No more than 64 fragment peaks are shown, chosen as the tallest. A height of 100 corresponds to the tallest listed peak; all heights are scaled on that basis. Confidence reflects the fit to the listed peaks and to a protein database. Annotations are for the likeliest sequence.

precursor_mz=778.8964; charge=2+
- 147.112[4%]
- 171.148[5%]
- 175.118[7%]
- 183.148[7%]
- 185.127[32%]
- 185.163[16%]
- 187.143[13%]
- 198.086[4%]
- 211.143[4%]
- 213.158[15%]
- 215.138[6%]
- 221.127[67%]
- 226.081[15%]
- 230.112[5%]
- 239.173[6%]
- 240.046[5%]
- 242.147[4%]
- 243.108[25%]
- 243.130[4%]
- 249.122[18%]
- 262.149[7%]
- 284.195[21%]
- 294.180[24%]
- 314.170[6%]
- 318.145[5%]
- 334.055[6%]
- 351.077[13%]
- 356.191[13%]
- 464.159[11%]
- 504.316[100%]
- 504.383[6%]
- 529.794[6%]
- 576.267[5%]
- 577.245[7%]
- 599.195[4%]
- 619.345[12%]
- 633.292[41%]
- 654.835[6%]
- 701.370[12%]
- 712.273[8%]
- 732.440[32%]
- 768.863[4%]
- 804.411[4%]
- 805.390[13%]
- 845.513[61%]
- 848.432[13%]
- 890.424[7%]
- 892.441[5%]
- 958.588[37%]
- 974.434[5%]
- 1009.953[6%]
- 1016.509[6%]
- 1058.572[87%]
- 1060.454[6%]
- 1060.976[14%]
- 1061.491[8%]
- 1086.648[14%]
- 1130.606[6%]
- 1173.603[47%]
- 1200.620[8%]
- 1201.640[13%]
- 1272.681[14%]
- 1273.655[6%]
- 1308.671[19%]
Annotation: 147.112 -> y1+; 294.180 -> y2+; 504.316 -> y4+; 619.345 -> y5+; 732.440 -> y6+; 845.513 -> y7+; 958.588 -> y8+; 1086.648 -> y9+; 1308.671 -> y10+; 654.835 -> y10++; 249.122 -> b2+; 599.195 -> b4+; 712.273 -> b5+; 221.127 -> a2+; 183.148 -> internal PI-CO; 211.143 -> internal PI; 242.147 -> internal QL; 351.077 -> internal C[Cysteinyl]Q; 464.159 -> internal C[Cysteinyl]QL; 577.245 -> internal C[Cysteinyl]QLI
Rank 1: TFC[Cysteinyl]QLILDPIFK - probable, 90%
Mods: cysteinylation on C3 | Calculated monoisotopic mass: 1555.7779 Da | Backbone bonds with an ion: 9 of 11 | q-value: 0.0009 | Organism: Homo sapiens | Observed mass: 1555.778 Da | Order taken from the database: T1-F2, P9-I10

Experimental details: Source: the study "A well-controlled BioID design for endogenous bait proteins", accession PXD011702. The sample was taken from Homo sapiens. Protein digestion was performed with trypsin. Measurements were performed with Q Exactive as the instrument. Note that fragments of known charge are reported as if singly charged.